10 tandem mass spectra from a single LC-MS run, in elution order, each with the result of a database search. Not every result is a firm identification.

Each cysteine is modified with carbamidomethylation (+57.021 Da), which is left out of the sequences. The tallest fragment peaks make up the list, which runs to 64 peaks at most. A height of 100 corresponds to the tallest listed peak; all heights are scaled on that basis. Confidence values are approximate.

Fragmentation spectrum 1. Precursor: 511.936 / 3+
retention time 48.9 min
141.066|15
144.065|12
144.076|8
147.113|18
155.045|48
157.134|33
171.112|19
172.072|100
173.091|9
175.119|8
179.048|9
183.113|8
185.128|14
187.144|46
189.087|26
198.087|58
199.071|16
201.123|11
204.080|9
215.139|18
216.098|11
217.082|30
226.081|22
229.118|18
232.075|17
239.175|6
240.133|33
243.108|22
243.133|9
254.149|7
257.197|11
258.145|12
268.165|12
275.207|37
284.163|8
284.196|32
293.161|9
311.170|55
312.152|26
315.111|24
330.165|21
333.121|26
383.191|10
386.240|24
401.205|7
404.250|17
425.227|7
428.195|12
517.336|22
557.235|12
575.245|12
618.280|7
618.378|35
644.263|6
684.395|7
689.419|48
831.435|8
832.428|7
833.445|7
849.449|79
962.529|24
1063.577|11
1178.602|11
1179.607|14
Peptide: GNALDTLCATLEKK - 99%
Modifications: only the fixed ones | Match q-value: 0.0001 | Observed mass: 1532.786 Da
Peak labels:
a2 144.076
y1 147.113
b2-NH3 155.045
int(AL-CO) 157.134
b2 172.072
int(AT) 173.091
int(AL) 185.128
int(TL-CO) 187.144
int(DT-CO) 189.087
int(DT-H2O) 199.071
int(LD-CO) 201.123
int(CA-CO) 204.080
int(TL) 215.139
int(DT) 217.082
b3-NH3 226.081
int(LD) 229.118
int(CA) 232.075
int(EK-H2O) 240.133
b3 243.108
int(LE) 243.133
y2-H2O 257.197
int(EK) 258.145
y2 275.207
int(LDT-H2O) 312.152
int(CAT-H2O) 315.111
int(LDT) 330.165
int(CAT) 333.121
y3-H2O 386.240
int(ALDT) 401.205
y3 404.250
y7^2 425.227
y4 517.336
y5 618.378
y6 689.419
y7-H2O 831.435
y7-NH3 832.428
y7 849.449
y8 962.529
y9 1063.577
y10 1178.602
y10 13C 1179.607

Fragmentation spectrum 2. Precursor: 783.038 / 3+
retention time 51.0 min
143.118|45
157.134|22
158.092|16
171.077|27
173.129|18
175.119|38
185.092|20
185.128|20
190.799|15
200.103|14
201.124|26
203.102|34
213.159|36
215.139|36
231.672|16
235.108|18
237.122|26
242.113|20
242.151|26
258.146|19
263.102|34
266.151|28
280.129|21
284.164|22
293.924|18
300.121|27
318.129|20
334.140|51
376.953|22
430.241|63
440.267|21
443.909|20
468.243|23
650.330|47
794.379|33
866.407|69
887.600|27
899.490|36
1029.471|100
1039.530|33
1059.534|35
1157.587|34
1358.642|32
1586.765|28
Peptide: AVFDALGSPMSNKYSEGYPGTR - 90%
Modifications: none | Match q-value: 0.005 | Observed mass: 2346.092 Da
Peak labels:
a2 143.118
y1-NH3 158.092
y1 175.119
int(GSP) 242.113
int(ALG) 242.151
int(LGS) 258.146
int(FDA) 334.140
y4 430.241
y6 650.330
y8 866.407
y9 1029.471
y12 1358.642

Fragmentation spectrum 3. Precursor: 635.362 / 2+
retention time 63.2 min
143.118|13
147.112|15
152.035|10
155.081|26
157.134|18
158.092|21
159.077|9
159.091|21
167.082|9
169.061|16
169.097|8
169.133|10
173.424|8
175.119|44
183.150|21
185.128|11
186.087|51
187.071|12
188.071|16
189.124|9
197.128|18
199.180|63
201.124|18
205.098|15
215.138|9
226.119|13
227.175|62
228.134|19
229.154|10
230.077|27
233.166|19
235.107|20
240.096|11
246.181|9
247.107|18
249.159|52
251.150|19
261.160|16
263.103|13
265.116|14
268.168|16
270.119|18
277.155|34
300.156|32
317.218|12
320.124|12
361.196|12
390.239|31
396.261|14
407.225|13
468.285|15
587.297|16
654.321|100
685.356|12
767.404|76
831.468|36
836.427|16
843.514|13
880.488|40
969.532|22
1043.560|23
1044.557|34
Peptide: LLYLLGYTSAR - 85%
Modifications: none | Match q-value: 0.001 | Observed mass: 1268.709 Da
Peak labels:
y1-NH3 158.092
y1 175.119
a2 199.180
b2 227.175
b3 390.239
y6 654.321
y7 767.404
y8 880.488
y9 1043.560

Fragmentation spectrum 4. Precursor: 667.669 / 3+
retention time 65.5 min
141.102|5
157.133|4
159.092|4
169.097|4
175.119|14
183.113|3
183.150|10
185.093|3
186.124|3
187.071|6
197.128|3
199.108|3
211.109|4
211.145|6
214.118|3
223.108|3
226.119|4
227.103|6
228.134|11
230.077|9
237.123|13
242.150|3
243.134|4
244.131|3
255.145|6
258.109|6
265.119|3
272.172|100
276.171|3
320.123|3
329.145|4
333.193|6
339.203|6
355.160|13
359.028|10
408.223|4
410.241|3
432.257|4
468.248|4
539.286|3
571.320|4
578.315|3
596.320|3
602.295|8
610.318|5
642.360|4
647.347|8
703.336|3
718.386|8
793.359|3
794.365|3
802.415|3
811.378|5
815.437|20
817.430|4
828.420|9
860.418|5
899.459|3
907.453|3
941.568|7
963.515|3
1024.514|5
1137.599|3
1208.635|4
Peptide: YSPEQLAALEAGEAAIDPR - 90%
Modifications: none | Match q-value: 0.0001 | Observed mass: 1999.985 Da
Peak labels:
y1 175.119
a2 223.108
y2-NH3 255.145
int(EAG) 258.109
y2 272.172
int(AGEA) 329.145
int(PEQ) 355.160
int(PEQL) 468.248
int(PEQLA) 539.286
y5 571.320
int(PEQLAA) 610.318
y6 642.360
y8 828.420
b8 860.418
y9 899.459

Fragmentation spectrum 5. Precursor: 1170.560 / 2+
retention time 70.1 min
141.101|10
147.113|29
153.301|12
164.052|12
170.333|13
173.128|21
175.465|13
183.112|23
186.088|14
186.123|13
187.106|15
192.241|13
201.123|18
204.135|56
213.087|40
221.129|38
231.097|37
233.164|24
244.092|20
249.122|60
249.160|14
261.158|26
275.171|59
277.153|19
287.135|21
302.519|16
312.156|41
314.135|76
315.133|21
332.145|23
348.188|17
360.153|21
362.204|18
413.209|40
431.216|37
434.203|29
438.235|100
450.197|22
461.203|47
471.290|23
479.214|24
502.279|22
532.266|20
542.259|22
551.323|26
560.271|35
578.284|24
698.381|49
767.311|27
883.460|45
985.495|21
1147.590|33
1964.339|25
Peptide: VTETFIANEGMYTGQFIYAGK - 99%
Modifications: none | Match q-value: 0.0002 | Observed mass: 2339.105 Da
Peak labels:
y1 147.113
a2 173.128
b2-H2O 183.112
int(AN) 186.088
y2-H2O 186.123
y2-NH3 187.106
b2 201.123
y2 204.135
int(TE-H2O) 213.087
int(TF-CO) 221.129
int(TE) 231.097
int(FI-CO) 233.164
int(NE) 244.092
int(TF) 249.122
int(IY-CO) 249.160
int(FI) 261.158
y3 275.171
int(IY) 277.153
int(TGQ) 287.135
b3-H2O 312.156
int(TET-H2O) 314.135
int(TET) 332.145
b4-H2O 413.209
b4 431.216
int(TGQF) 434.203
y4 438.235
int(YTGQ) 450.197
int(TETF) 479.214
y5 551.323
b5-H2O 560.271
b5 578.284
y6 698.381
y8 883.460
y10 1147.590

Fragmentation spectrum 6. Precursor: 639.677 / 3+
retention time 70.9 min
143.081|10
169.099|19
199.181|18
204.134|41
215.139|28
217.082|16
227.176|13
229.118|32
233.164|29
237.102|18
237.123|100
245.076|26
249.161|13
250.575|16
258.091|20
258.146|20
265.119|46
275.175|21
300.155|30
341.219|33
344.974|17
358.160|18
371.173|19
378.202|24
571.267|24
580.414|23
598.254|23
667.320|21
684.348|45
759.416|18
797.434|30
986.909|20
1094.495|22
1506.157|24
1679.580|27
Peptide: KNAPCIIFIDEIDAIGK - 85%
Modifications: only the fixed ones | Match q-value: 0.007 | Observed mass: 1916.009 Da
Peak labels:
y2 204.134
b5 571.267
b6-NH3 667.320
b6 684.348
b7 797.434

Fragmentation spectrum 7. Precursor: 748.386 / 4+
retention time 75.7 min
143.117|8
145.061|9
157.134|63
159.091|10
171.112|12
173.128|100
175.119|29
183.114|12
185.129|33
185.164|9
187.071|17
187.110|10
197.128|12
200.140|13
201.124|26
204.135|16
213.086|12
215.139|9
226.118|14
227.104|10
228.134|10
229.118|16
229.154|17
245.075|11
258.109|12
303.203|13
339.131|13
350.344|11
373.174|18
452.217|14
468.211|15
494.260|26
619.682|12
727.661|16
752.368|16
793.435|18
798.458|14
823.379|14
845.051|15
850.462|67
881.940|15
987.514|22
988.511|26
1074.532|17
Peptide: SLGDVQVFPDRGTVAFGSGLHGWAFTIR - 60%
Observed mass: 2989.515 Da
Peak labels:
immonium W 159.091
a2 173.128
y1 175.119
b2-H2O 183.114
b2 201.124
b4 373.174
y8^2 494.260
y6 793.435
y7 850.462
y8 987.514
y8 13C 988.511

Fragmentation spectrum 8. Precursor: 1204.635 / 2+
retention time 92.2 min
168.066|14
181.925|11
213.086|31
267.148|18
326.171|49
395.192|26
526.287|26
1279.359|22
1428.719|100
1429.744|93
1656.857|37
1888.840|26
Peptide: IPDLSLIDLPGYIQVAGENQPR - 60%
Observed mass: 2407.255 Da
Peak labels:
int(PD) 213.086
b3 326.171
b5 526.287
y13 1428.719
y15 1656.857

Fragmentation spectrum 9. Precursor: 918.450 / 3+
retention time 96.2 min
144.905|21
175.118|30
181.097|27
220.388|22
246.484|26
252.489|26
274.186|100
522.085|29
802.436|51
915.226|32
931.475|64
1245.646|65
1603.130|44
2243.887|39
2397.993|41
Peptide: YCGQLQM[Oxidation]IQEQISNLEAQITDVR - 60%
Observed mass: 2752.328 Da
Peak labels:
y1 175.118
y2 274.186
y7 802.436
y8 931.475
y11 1245.646

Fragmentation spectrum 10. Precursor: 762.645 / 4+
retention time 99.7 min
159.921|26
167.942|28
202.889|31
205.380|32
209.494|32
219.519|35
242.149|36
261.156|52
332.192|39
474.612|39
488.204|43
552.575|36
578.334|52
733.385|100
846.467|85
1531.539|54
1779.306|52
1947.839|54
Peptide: LQTAADELSAMLNEEELKDAALLVFANK - 60%
Observed mass: 3046.551 Da
Peak labels:
b2 242.149
y2 261.156
y3 332.192
y5 578.334

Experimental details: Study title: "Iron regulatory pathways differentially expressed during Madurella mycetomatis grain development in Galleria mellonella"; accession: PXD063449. The sample was taken from Madurella mycetomatis. Conditions of this sample: strain: MM55; material: mycelia; treatment: iron limitation; time: 7 days; medium: iron-deplete yeast nitrogen base with glucose and glutamine, pH 6.5; extract: SDS lysate, FASP tryptic digest. Cleaved with trypsin. MS instrument: Q Exactive | fragmentation: HCD.